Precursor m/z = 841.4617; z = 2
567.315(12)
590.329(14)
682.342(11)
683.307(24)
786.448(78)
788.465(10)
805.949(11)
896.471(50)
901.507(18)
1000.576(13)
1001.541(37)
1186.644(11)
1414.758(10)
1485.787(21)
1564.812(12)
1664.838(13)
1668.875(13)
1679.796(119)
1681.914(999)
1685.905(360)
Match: APVIDADK(hib)PVSSQLR
Est. probability: 0.40
Other candidates: n/a
Marked peaks:
  567.315 b_6+
  590.329 y_5+
  682.342 b_7+
  786.448 y_7+
  805.949 y_14++
  896.471 b_8+
  1000.576 y_8+
  1186.644 y_10+
  1414.758 y_12+
  1681.914 precursor+

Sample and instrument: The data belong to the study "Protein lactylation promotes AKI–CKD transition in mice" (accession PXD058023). The biological material was derived from Mus musculus. The sample: material: kidney. Proteolysis: trypsin. Instrument | timsTOF Pro. Peaks come from MaxQuant's processed lists, in which most multiply charged fragments are given as 1+.